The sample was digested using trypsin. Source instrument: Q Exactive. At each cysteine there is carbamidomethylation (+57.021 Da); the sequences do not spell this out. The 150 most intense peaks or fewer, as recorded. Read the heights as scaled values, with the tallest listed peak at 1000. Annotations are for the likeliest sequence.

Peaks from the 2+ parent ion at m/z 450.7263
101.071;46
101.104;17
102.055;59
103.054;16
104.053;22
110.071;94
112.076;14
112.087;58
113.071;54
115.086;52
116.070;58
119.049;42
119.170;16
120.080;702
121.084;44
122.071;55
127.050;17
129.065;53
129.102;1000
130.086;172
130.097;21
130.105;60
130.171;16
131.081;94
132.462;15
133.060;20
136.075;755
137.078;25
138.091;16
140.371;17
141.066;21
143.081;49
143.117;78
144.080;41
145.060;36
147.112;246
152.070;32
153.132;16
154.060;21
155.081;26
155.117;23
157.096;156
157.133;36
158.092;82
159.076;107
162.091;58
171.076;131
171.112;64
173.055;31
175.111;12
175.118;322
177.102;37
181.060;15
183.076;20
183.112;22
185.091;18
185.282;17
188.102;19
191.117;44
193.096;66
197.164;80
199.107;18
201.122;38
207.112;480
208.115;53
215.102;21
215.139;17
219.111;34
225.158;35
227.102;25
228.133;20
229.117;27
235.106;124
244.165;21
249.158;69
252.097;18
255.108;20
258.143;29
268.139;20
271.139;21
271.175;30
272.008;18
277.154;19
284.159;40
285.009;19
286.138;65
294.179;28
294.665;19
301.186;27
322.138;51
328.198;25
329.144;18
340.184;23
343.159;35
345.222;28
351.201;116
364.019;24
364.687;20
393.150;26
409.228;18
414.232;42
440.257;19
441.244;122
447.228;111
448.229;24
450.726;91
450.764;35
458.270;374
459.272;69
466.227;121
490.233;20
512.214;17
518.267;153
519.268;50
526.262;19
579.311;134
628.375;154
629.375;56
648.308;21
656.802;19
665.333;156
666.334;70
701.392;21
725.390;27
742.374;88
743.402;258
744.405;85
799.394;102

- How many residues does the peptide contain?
  It has 8 residues.

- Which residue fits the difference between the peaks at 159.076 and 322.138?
  A residue mass of 163.063, that of tyrosine (Y), matches the observed gap of 163.062.

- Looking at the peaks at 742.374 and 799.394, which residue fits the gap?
  Taking the difference yields 57.020, in agreement with glycine (G), residue mass 57.021.

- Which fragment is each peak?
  [(147.112, "y1"), (294.179, "y2"), (351.201, "y3"), (466.227, "y4"), (579.311, "y5"), (742.374, "y6"), (799.394, "y7"), (159.076, "b2"), (322.138, "b3"), (129.102, "y1-H2O"), (130.086, "y1-NH3"), (277.154, "y2-NH3"), (141.066, "b2-H2O"), (131.081, "a2"), (450.726, "parent 2+"), (286.138, "internal-IDG"), (120.080, "imm(F)"), (136.075, "imm(Y)"), (121.084, "imm(F) isotope"), (130.105, "y1-H2O isotope"), (137.078, "imm(Y) isotope")]

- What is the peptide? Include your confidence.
    TGYIDGFK, 0.99

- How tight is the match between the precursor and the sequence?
  -0.9 ppm, based on a calculated m/z of 450.7267.

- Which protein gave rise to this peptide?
  Fibronectin type III domain containing protein (Bm4801, A0A4E9F3V9), residues 4093 to 4100 (shared; other genes: 1).